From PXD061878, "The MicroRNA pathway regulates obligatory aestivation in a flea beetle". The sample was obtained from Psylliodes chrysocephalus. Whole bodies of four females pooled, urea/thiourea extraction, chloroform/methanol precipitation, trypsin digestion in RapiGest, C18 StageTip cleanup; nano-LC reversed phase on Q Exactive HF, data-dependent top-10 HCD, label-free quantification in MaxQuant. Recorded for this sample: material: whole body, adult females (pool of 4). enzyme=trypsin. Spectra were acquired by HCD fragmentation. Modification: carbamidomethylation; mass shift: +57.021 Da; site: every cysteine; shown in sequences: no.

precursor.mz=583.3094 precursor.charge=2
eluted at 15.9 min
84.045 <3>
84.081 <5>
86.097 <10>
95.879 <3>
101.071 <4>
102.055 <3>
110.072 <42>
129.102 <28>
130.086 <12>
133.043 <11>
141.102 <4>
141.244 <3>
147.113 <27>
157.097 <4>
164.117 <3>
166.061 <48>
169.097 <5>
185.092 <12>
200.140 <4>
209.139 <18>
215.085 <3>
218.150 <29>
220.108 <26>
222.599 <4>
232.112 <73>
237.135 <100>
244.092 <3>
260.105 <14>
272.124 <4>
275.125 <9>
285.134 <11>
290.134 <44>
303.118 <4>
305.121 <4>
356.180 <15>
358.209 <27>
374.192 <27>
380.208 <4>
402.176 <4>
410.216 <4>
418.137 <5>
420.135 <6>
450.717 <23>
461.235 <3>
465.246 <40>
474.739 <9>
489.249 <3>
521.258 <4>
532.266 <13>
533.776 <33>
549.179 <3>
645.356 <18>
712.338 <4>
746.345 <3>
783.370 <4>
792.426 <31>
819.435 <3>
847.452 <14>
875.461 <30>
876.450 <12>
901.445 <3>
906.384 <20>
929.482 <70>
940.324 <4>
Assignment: VHHFLANEAK
Confidence: 0.99
Formula: C53H80N16O14
Calculated mass: 1164.6040 Da
Mass error: +0.2 ppm
Matched intensity: 57%
Taxon: Psylliodes chrysocephalus
Labelled peaks: immonium E-H2O = 84.045; immonium K-NH3 = 84.081; immonium L/I = 86.097; immonium E = 102.055; immonium H = 110.072; y1-H2O = 129.102; y1-NH3 = 130.086; y1 = 147.113; y2-H2O = 200.140; a2 = 209.139; y2 = 218.150; b2 = 237.135; internal NE = 244.092; internal HH = 275.125; internal HF = 285.134; b3-H2O = 356.180; b3 = 374.192; b7²⁺ = 410.216; y4 = 461.235; y8²⁺ = 465.246; b8²⁺ = 474.739; b4 = 521.258; y5 = 532.266; y9²⁺ = 533.776; y6 = 645.356; y7 = 792.426; b7 = 819.435; y8 = 929.482